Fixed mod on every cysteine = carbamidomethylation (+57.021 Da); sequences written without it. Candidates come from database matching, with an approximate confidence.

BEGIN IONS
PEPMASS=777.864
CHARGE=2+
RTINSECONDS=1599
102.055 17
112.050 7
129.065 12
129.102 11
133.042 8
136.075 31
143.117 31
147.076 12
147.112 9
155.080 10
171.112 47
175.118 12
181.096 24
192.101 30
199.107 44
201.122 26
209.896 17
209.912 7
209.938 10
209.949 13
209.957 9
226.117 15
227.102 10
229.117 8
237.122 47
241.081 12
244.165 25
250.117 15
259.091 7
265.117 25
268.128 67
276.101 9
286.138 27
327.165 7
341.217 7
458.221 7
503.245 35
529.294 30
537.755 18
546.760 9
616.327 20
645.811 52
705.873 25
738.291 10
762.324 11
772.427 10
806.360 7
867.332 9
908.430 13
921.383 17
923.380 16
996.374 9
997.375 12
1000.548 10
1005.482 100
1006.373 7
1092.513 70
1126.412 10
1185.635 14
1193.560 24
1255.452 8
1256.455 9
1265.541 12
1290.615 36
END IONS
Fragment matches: 147.112 is y1 | 244.165 is y2 | 529.294 is y5 | 616.327 is y6 | 908.430 is y8 | 1005.482 is y9 | 503.245 is y9^2 | 1092.513 is y10 | 546.760 is y10^2 | 1193.560 is y11 | 1290.615 is y12 | 645.811 is y12^2 | 265.117 is b2 | 129.102 is y1-18 | 537.755 is y10-18^2 | 237.122 is a2 | 171.112 is internal TP-28 | 181.096 is internal TP-18 | 199.107 is internal TP | 227.102 is internal PE | 268.128 is internal PTS-18 | 286.138 is internal PTS | 102.055 is imm. E | 136.075 is imm. Y
Ranking:
#1 YTPTSPEYSPTSPK: confident, 99%
Modified residues: none
Elemental formula: C70H103N15O25
Theoretical neutral mass: 1553.7250 Da
Cleavages seen: 9 of 13
Source protein: DNA-directed RNA polymerase subunit (LOC116295526, A0A6P8I321)
Location: 1839-1852

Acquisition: Origin (species): Actinia fragacea. Experimental condition: extract: SDT buffer protein extract, trypsin digest. The enzyme used for digestion was trypsin. Spectra from Q Exactive HF, fragmentation method HCD.